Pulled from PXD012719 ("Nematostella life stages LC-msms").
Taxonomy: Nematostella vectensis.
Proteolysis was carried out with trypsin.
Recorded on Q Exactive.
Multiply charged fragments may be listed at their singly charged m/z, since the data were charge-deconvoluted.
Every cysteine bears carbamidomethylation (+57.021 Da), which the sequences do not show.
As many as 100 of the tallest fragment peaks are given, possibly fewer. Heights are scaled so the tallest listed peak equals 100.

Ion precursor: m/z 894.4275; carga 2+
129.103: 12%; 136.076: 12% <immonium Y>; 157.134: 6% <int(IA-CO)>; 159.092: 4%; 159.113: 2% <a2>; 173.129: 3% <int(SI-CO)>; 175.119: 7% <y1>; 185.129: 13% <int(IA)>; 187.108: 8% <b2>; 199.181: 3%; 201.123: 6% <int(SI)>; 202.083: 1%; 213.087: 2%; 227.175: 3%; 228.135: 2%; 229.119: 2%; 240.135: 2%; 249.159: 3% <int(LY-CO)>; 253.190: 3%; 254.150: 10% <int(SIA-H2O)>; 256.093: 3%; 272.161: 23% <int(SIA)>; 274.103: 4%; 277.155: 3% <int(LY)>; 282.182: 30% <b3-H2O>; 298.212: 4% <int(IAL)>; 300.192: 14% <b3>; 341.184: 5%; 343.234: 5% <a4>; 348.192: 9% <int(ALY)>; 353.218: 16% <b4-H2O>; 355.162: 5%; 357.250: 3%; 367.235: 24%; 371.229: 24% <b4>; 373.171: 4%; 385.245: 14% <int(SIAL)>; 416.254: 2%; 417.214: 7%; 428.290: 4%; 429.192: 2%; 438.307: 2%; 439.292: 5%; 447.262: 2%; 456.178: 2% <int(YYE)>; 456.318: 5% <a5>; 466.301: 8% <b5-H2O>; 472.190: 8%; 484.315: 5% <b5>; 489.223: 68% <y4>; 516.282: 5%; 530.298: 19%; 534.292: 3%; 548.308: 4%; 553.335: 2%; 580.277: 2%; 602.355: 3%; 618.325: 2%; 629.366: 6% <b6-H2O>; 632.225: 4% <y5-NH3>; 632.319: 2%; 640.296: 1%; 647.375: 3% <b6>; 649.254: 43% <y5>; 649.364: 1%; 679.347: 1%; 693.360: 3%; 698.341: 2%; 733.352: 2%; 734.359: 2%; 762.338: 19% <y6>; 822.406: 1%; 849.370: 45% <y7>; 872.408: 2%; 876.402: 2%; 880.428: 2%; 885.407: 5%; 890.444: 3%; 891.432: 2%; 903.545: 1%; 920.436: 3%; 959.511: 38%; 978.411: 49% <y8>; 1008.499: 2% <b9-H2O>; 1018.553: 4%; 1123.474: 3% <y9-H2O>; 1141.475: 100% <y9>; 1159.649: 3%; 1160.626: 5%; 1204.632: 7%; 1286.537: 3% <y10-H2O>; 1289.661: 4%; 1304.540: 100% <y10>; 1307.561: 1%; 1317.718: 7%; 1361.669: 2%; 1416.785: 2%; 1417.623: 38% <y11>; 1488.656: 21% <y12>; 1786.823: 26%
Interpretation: VSIALYYESLCPGCR, probability 0.99
Modifications: only the fixed ones; Elemental formula: C78H122N20O24S2; Theoretical neutral mass: 1786.8382 Da; Mass error: +1.2 ppm; Backbone bonds with an ion: 11 of 14; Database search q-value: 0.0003; Species: Nematostella vectensis; Neutral mass: 1786.840 Da